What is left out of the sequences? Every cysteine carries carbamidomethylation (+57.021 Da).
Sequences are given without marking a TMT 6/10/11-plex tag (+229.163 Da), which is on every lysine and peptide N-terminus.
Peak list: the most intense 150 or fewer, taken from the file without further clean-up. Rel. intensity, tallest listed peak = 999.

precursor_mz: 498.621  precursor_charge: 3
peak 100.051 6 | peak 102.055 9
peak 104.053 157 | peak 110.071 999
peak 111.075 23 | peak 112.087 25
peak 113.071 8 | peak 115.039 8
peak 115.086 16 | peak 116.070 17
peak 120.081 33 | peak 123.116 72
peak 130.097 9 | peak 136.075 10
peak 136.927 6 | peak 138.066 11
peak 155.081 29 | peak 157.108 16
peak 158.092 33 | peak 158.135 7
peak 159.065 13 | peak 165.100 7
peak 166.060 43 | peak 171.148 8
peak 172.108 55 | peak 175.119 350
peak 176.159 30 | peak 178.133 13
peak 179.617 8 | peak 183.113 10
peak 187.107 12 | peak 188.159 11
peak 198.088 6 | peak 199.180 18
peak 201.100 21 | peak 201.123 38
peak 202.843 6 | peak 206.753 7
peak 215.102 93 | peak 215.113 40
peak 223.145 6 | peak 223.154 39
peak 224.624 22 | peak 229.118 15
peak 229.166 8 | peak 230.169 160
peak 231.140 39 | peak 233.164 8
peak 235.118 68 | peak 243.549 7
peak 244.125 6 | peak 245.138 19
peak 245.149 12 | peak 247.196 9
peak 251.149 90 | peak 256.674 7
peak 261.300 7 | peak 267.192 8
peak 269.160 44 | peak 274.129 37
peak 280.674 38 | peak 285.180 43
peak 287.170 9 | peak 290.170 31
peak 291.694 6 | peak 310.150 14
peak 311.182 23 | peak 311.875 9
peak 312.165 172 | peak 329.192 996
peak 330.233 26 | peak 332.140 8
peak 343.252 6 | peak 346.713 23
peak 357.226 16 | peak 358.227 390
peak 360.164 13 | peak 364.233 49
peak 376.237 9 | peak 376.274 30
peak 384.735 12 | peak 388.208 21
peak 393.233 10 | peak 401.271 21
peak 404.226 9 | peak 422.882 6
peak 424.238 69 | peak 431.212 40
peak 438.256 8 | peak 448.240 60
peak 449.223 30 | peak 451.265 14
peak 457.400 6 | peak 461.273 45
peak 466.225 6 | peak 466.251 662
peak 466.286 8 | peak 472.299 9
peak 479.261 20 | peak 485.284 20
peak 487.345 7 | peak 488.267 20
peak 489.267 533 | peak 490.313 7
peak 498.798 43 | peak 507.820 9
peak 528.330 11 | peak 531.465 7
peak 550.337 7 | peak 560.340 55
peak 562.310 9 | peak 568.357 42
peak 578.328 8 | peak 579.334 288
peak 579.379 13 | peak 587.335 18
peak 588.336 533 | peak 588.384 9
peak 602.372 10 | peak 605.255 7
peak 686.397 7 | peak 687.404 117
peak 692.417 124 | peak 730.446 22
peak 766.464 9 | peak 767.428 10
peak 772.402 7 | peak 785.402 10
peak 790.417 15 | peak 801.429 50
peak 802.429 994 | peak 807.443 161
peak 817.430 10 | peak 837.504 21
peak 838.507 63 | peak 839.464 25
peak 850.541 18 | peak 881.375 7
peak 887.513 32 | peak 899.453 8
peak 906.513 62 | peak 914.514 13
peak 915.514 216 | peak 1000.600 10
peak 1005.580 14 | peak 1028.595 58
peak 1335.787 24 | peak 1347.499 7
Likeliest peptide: QMVVDILHPGR
Certainty: near certain
Alternatives: none
Chemical formula: C63[13C]4H113N18[15N]O17S | Intensity explained: 83% | Backbone bonds with an ion: 9 of 10 | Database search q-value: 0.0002 | Protein match: 40S ribosomal protein S24 (NEMVEDRAFT_v1g244934, A7SFM1) | Residues: 23-33 | Taxon: Nematostella vectensis | Residues the ladder does not order: P9-G10
Fragment annotation: 175.119 is y1, 329.192 is y3, 165.100 is y3++, 466.251 is y4, 579.334 is y5, 290.170 is y5++, 692.417 is y6, 346.713 is y6++, 807.443 is y7, 404.226 is y7++, 906.513 is y8, 1005.580 is y9, 358.227 is b1, 489.267 is b2, 588.336 is b3, 687.404 is b4, 802.429 is b5, 915.514 is b6, 1028.595 is b7, 157.108 is y1-H2O, 158.092 is y1-NH3, 215.113 is y2-NH3, 311.182 is y3-H2O, 312.165 is y3-NH3, 448.240 is y4-H2O, 449.223 is y4-NH3, 562.310 is y5-NH3, 790.417 is y7-NH3, 785.402 is b5-NH3, 330.233 is a1, 461.273 is a2, 560.340 is a3, 887.513 is a6, 1000.600 is a7, 155.081 is internal PG, 187.107 is internal VD-CO, 201.123 is internal DI-CO, 215.102 is internal VD, 223.154 is internal LH-CO, 229.118 is internal DI, 235.118 is internal HP, 251.149 is internal LH, 364.233 is internal ILH, 479.261 is internal DILH, 104.053 is immonium M, 110.071 is immonium H, 112.087 is immonium R-NH3, 230.169 is tag ion, 111.075 is immonium H M+1

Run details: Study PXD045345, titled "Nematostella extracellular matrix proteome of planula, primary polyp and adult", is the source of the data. The sample was sourced from Nematostella vectensis. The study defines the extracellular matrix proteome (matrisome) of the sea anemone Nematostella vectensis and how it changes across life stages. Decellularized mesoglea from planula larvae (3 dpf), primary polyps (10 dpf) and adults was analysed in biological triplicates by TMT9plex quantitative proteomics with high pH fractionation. Sample details: material: decellularized mesoglea (extracellular matrix). The protein sample was treated with trypsin for digestion. The experiment used Q Exactive as its mass spectrometer.